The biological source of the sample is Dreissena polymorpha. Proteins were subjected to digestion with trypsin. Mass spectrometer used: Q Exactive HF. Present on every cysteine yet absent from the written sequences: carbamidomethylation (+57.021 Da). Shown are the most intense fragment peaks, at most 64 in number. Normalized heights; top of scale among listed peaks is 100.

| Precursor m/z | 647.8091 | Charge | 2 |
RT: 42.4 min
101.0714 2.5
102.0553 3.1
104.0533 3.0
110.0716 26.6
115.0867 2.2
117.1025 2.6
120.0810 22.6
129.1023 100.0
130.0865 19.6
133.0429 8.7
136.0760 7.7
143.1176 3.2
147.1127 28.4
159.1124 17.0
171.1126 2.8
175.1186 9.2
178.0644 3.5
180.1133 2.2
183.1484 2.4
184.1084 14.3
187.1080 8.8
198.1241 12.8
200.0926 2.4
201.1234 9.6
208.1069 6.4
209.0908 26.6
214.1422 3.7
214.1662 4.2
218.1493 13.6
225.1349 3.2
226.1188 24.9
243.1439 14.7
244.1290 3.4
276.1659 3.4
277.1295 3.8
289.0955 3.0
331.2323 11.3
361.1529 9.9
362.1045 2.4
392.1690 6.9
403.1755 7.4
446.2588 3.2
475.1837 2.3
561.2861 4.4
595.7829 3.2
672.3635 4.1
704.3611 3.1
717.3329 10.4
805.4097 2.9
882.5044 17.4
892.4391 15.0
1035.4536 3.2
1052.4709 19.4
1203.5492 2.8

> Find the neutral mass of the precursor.
Multiplying (m/z − 1.00728) by 2 gives a neutral mass of 1293.604 Da.

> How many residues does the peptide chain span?
It has 11 residues.

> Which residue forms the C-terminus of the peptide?
The residue is lysine (K).

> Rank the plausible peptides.
NKCSLMDDLAK [confident]

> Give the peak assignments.
y1 147.1127 | y2 218.1493 | y3 331.2323 | y4 446.2588 | y5 561.2861 | y7 805.4097 | y8 892.4391 | y9 1052.4709 | b2 243.1439 | b3 403.1755 | y1-18 129.1023 | y1-17 130.0865 | y2-17 201.1234 | y9-17 1035.4536 | b2-18 225.1349 | b2-17 226.1188 | internal CSL 361.1529 | internal LMDD 475.1837 | imm. M 104.0533 | imm. C(cam) 133.0429

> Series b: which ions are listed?
b2 and b3.

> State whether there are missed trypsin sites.
n = 1; after K2.